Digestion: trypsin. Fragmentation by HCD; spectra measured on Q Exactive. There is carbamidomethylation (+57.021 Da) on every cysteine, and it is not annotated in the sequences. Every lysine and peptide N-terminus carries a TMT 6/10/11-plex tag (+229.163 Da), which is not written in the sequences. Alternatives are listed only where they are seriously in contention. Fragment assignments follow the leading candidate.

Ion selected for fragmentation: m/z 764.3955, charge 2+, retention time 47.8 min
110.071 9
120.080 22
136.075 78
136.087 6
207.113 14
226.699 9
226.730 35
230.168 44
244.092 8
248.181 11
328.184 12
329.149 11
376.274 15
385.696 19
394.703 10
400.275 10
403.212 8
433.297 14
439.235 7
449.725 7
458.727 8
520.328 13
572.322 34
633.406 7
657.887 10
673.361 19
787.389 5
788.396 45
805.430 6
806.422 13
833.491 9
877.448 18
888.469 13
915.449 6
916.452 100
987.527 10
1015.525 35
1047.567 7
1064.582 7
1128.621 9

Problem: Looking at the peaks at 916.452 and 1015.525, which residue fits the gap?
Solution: The separation is 99.073, consistent with valine (V) at residue mass 99.068.

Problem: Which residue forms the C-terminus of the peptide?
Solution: The residue is phenylalanine (F).

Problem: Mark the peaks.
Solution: y2 (329.149); b2 (400.275); b4 (572.322); b5 (673.361); b6 (788.396); b7 (916.452); b8 (1015.525); b9 (1128.621); a7 (888.469); a8 (987.527); internal-DQ (244.092); Imm-F (120.080); Imm-Y (136.075); cleaved tag (230.168)

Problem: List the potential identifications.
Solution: {"GLGDTDQVLAYF": "high"}

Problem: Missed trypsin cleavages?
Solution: It has none.